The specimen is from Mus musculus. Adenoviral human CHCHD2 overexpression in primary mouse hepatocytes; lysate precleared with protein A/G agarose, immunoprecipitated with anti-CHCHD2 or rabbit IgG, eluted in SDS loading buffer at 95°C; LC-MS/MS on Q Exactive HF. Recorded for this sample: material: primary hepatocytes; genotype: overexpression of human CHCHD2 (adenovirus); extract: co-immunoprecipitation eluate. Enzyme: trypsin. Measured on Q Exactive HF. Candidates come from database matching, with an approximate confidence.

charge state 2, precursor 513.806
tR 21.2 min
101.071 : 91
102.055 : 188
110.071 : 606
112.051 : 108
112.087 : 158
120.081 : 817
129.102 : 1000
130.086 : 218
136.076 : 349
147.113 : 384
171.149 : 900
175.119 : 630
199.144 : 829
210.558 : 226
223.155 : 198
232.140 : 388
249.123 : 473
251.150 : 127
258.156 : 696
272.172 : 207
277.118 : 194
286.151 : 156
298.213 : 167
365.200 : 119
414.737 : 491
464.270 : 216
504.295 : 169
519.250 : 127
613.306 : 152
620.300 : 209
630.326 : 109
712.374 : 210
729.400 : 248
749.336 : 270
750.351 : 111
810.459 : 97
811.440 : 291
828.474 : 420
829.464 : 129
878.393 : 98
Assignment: VVVVDSRPR - 0.99
Mods: none
Calculated monoisotopic mass: 1025.5982 Da
Share of listed intensity explained: 47%
From protein: Translation initiation factor eIF2B subunit delta (Eif2b4, Q61749)
Protein positions: 359-367
Neutral mass: 1025.597 Da
Explained peaks:
101.071 : 91 unassigned
102.055 : 188 unassigned
110.071 : 606 unassigned
112.051 : 108 unassigned
112.087 : 158 imm(R-NH3)
120.081 : 817 unassigned
129.102 : 1000 unassigned
130.086 : 218 unassigned
136.076 : 349 unassigned
147.113 : 384 unassigned
171.149 : 900 a2
175.119 : 630 y1
199.144 : 829 b2
210.558 : 226 unassigned
223.155 : 198 unassigned
232.140 : 388 unassigned
249.123 : 473 unassigned
251.150 : 127 unassigned
258.156 : 696 y4++
272.172 : 207 y2
277.118 : 194 unassigned
286.151 : 156 unassigned
298.213 : 167 b3
365.200 : 119 y6++
414.737 : 491 y7++
464.270 : 216 y8++
504.295 : 169 unassigned
519.250 : 127 unassigned
613.306 : 152 y5-NH3
620.300 : 209 unassigned
630.326 : 109 y5
712.374 : 210 y6-NH3
729.400 : 248 y6
749.336 : 270 unassigned
750.351 : 111 unassigned
810.459 : 97 y7-H2O
811.440 : 291 y7-NH3
828.474 : 420 y7
829.464 : 129 unassigned
878.393 : 98 unassigned